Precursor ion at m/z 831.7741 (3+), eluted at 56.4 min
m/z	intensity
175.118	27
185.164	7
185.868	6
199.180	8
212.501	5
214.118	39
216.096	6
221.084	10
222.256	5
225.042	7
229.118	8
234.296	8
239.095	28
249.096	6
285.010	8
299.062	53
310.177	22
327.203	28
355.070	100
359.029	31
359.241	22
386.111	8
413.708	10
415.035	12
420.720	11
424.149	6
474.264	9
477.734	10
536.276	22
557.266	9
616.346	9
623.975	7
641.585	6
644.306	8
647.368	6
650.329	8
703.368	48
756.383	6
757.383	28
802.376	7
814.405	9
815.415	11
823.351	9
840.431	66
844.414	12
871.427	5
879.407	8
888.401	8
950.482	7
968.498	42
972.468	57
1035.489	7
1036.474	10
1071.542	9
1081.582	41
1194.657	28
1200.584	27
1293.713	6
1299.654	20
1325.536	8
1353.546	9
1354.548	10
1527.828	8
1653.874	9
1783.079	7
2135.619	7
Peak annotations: 175.118: y1; 359.241: y3; 474.264: y4; 616.346: y6; 703.368: y7; 840.431: y8; 420.720: y8(2+); 968.498: y9; 1081.582: y10; 1194.657: y11; 1293.713: y12; 647.368: y12(2+); 557.266: b4; 644.306: b5; 757.383: b6; 844.414: b7; 972.468: b8; 1071.542: b9; 536.276: b9(2+); 1200.584: b10; 1299.654: b11; 650.329: b11(2+); 1653.874: b14; 950.482: y9-H2O; 413.708: b7-H2O(2+); 477.734: b8-H2O(2+); 216.096: internal-SQ; 229.118: internal-VE
Sequences that fit:
1) (carb)-ERVESLSQVEVILQHSAADIAR 99%
PTMs: carbamylation on the N-terminus; Molecular formula: C105H177N33O37; Mass error: +0.9 ppm; Matched intensity: 51%; Protein match: Laminin subunit beta-1 (LAMB1, P07942); Protein positions: 1549-1570; Precursor neutral mass: 2492.300 Da; Residues whose order the peaks leave open: E1-E4, I20-A21

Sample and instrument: Sample origin: Homo sapiens. Sample conditions: material: lung tissue; clinical group: adjacent non-tumor lung; method: label-free LC-MS/MS, Q Exactive, basic reversed-phase fractionation; fraction: bRPLC fraction 12. For digestion, trypsin was used. Spectra were acquired by HCD fragmentation.